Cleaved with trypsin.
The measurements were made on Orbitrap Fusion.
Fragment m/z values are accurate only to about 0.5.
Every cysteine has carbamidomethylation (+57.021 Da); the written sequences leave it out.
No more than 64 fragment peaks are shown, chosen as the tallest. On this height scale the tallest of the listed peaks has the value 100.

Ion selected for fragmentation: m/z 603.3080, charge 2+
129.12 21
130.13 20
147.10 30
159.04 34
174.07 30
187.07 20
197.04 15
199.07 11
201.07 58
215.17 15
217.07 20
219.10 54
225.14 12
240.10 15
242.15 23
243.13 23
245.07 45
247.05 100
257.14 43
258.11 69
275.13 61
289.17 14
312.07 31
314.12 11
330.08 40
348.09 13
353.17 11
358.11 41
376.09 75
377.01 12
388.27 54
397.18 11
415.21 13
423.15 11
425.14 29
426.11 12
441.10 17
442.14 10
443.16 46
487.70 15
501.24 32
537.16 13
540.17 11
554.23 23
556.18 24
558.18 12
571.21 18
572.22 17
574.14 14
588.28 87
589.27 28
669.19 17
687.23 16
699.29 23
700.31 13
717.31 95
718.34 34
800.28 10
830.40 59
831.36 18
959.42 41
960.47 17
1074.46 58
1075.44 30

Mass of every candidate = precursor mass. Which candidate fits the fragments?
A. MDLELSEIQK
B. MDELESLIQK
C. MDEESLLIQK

Answer: B, MDELESLIQK.

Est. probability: 0.99
What each peak is: y1 = 147.10; y2 = 275.13; y3 = 388.27; y4 = 501.24; y5 = 588.28; y6 = 717.31; y7 = 830.40; y8 = 959.42; y9 = 1074.46; b2 = 247.05; b3 = 376.09; y2-H2O = 257.14; y6-H2O = 699.29; b3-H2O = 358.11; b6-H2O = 687.23; b7-H2O = 800.28; a2 = 219.10; a3 = 348.09; b3+i = 377.01; y5+i = 589.27; y6+i = 718.34; y7+i = 831.36; y8+i = 960.47; y9+i = 1075.44